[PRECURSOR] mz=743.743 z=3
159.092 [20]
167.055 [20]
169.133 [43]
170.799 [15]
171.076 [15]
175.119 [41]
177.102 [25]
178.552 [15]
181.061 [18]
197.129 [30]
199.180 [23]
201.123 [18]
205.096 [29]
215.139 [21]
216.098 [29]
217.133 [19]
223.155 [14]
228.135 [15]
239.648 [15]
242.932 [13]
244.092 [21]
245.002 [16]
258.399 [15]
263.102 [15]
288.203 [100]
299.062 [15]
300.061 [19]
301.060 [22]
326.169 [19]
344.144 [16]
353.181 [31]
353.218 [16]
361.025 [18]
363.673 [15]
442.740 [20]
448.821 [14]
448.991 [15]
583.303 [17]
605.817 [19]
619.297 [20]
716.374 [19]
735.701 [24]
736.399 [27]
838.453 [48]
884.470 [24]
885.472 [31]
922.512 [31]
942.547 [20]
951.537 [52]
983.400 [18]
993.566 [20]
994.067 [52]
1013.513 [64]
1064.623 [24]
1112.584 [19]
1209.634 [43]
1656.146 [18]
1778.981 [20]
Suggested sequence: NEPVDRLPMLLIANLHDIR - good
Monoisotopic mass: 2228.2100 Da; Cleavages seen: 6 of 18; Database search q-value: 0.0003; From protein: Low density lipoprotein receptor-related protein 1Ab (LOC127376798, A0A8C4EJQ8); Protein positions: 200-218; Protein's organism: Dicentrarchus labrax; Residues the ladder does not order: N1-E2, P3-L10, A13-D17
Peak annotations: 175.119 -> y1; 288.203 -> y2; 838.453 -> y7; 951.537 -> y8; 1064.623 -> y9; 993.566 -> y17 2+; 244.092 -> b2; 583.303 -> b10 2+; 216.098 -> a2; 326.169 -> internal-EPV

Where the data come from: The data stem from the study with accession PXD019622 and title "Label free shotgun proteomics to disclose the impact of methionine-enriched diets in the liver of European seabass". The origin of the sample is Dicentrarchus labrax. Recorded for this sample: material: liver; time: 85 days of feeding. Proteins were digested with trypsin. Spectrometer: Q Exactive.